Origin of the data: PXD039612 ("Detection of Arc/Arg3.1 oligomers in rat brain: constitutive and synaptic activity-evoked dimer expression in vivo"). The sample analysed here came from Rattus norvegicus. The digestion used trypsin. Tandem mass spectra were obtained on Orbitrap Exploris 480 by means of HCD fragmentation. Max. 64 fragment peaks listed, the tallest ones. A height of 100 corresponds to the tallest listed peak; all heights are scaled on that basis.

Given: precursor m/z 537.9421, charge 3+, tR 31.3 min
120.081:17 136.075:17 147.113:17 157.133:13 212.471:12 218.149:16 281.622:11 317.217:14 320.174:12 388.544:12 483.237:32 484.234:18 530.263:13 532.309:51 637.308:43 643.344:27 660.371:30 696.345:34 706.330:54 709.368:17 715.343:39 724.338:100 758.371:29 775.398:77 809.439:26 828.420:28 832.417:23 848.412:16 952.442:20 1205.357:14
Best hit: YRYPGSLDQSQVAK
Confidence: very strong, 99%
Lower-ranked matches: none in contention
PTMs: none
Molecular formula: C71H110N20O23
Calculated monoisotopic mass: 1610.8053 Da
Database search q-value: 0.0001
Protein match: Beta-1,4 N-acetylgalactosaminyltransferase 1 (B4galnt1, Q10468)
Protein positions: 504-517
Organism: Rattus norvegicus
Fragment matches: y(1) at 147.113, y(2) at 218.149, y(3) at 317.217, y(5) at 532.309, y(6) at 660.371, y(7) at 775.398, b(2) at 320.174, b(3) at 483.237, b(5) at 637.308, b(6) at 724.338, b(8) at 952.442, y(6)-NH3 at 643.344, y(7)-NH3 at 758.371, b(6)-H2O at 706.330, a(6) at 696.345, Imm-Y at 136.075